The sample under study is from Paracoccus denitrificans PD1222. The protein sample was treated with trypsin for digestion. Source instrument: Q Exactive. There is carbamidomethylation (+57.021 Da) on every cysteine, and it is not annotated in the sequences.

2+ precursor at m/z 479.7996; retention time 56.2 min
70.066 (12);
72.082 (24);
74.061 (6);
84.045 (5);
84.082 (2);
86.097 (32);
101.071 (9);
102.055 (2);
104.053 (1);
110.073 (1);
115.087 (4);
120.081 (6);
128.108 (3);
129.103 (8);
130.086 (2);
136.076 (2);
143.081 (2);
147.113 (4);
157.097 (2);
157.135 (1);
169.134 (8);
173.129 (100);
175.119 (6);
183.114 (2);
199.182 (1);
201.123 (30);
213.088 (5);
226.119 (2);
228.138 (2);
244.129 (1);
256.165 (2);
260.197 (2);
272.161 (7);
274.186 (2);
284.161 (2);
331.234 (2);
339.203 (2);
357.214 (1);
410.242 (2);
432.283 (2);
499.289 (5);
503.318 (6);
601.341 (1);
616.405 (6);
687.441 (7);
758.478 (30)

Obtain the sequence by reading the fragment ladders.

A neutral mass of 957.585 Da follows from the precursor at m/z 479.7996 with charge 2+.

The y series goes from the C-terminus, and its starting value is water plus a proton (19.018):
y1 147.113: +128.095 = K
y2 260.197: +113.084 = L/I
y3 331.234: +71.037 = A
y4 432.283: +101.049 = T
y5 503.318: +71.035 = A
y6 616.405: +113.087 = L/I
y7 687.441: +71.036 = A
y8 758.478: +71.037 = A
The last y ion falls 200.11 short of MH+, which corresponds to a gap (could be L/I + S, or T + V, in either order)

Take a proton (1.007) as the start and read the b series from the N-terminus:
b2 201.123: +200.116 = a gap (could be L/I + S, or T + V, in either order)
b3 272.161: +71.038 = A

The steps fix (200.116 Da)AALATALK, where a mass stands for residues that they leave open. I and L are not distinguished.

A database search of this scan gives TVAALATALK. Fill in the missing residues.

TV accounts for the 200.116 gap (calc. 200.116).
The peptide's calculated mass is 957.586 Da.

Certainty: 99%
Identified fragments: {"y1": 147.113, "y2": 260.197, "y3": 331.234, "y4": 432.283, "y5": 503.318, "y6": 616.405, "y7": 687.441, "y8": 758.478, "b2": 201.123, "b3": 272.161, "y1-H2O": 129.103, "y1-NH3": 130.086, "b2-H2O": 183.114, "a1": 74.061, "a2": 173.129, "int AA-CO": 115.087, "int AA": 143.081, "int ATA-H2O": 226.119, "int ATA": 244.129, "int AAL": 256.165, "int ALAT": 357.214, "immonium V": 72.082, "immonium K-NH3": 84.082, "immonium L/I": 86.097}